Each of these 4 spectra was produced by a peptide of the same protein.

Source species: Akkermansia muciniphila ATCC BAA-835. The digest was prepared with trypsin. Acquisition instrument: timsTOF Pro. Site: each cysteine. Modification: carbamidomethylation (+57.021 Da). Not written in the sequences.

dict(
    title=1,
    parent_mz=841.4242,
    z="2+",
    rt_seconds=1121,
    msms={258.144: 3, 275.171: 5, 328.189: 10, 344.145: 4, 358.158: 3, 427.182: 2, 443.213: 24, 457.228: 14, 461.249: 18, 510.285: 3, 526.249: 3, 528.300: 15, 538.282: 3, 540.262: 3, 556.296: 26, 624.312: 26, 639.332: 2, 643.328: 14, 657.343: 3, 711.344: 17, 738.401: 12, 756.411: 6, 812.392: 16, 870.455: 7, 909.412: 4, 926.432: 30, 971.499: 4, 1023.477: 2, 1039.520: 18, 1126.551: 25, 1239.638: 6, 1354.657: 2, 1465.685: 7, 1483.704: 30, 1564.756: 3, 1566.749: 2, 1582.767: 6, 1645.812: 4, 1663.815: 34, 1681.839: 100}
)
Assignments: y2 +QK 275.171, y3 +W 461.249, y4 +Y 624.312, y5 +S 711.344, y6 +T 812.392, y7 +N 926.432, y8 +L 1039.520, y9 +S 1126.551, y10 +L 1239.638, y11 +D 1354.657, y12 +E 1483.704, y13 +V 1582.767, b3 +VVE 328.189, b4 +D 443.213, b5 +L 556.296, b6 +S 643.328, b7 +L 756.411, b8 +N 870.455, b9 +T 971.499, y2-NH3 258.144, y7-NH3 909.412, y12-H2O 1465.685, y13-H2O 1564.756, b5-H2O 538.282, b7-H2O 738.401, a5 528.300, prec 1681.839, internal-VED 344.145, internal-EDL 358.158, internal-VEDL 457.228
Top hit: VVEDLSLNTSYWQK (very strong)

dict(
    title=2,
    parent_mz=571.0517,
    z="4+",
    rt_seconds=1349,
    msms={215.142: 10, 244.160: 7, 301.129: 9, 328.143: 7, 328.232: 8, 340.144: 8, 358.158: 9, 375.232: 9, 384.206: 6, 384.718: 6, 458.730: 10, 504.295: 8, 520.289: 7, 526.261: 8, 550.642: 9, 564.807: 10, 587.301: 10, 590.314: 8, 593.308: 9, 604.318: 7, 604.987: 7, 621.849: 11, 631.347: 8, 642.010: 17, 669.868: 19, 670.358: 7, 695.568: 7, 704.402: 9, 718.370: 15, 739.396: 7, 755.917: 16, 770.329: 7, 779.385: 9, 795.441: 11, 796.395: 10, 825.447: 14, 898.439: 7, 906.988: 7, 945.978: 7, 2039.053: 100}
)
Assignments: y6 779.385, y7++ +H 458.730, y9++ +LV 564.807, y11++ +PL 669.868, y13++ +AT 755.917, y15+++ +YH 604.318, y16+++ +L 642.010, y17 +D 2039.053, b3 +ELD 358.158, b14++ 825.447, y7-H2O 898.439, b3-H2O 340.144, a2 215.142, internal-YH 301.129
Top hit: ELDLYHATPLLVHFEQIDK (very strong)

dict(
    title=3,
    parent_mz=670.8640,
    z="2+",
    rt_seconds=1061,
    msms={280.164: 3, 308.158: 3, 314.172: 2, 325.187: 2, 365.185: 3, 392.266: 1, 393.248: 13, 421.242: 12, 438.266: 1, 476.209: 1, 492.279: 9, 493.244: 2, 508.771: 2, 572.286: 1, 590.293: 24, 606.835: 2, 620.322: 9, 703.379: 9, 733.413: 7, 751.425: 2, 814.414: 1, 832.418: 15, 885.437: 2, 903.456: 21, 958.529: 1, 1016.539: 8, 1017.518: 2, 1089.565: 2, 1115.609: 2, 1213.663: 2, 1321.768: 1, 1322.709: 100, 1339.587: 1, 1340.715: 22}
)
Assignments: y3 +MSK 365.185, y4 +Q 493.244, y5 +P 590.293, y6 +L 703.379, y7 +E 832.418, y8 +A 903.456, y9 +I 1016.539, y9++ 508.771, y10 +V 1115.609, y11++ +P 606.835, b3 +QPV 325.187, b4 +I 438.266, b7 +AEL 751.425, y4-NH3 476.209, y5-H2O 572.286, y7-H2O 814.414, y8-H2O 885.437, b3-NH3 308.158, b4-NH3 421.242, b5-NH3 492.279, b7-H2O 733.413, b9-H2O 958.529, b10-H2O 1089.565, prec 1340.715
Top hit: QPVIAELPQMSK (very strong)

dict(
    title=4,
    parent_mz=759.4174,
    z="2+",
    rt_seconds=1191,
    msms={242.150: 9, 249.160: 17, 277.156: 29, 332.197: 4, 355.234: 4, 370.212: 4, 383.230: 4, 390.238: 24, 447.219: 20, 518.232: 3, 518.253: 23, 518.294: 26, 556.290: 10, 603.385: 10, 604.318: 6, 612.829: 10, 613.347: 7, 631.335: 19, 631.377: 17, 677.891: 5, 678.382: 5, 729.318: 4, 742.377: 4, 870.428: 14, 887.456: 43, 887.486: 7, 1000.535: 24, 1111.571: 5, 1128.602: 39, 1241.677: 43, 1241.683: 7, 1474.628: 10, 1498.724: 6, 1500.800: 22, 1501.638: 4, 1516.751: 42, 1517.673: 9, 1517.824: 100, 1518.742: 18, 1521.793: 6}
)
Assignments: y3 +QGK 332.197, y4 +D 447.219, y5 +A 518.253, y6 +L 631.335, y8 +QQ 887.456, y9 +I 1000.535, y10 +Q 1128.602, y11 +L 1241.683, y12++ +L 677.891, b2 +YL 277.156, b3 +L 390.238, b4 +Q 518.294, b5 +I 631.377, b7 +QQ 887.486, y7-NH3 742.377, y8-NH3 870.428, y10-NH3 1111.571, y10-NH3++ 556.290, y11-NH3++ 612.829, a2 249.160, a5 603.385, prec 1517.824, internal-LQ 242.150, internal-LLQ 355.234
Top hit: YLLQIQQLADQGK (very strong)

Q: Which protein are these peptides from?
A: non-specific protein-tyrosine kinase (Amuc_2078, B2UPB6).

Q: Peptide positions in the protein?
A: VVEDLSLNTSYWQK (109-122), ELDLYHATPLLVHFEQIDK (127-145), QPVIAELPQMSK (541-552), YLLQIQQLADQGK (743-755).

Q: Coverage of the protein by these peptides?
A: 7% (58 of 800 residues).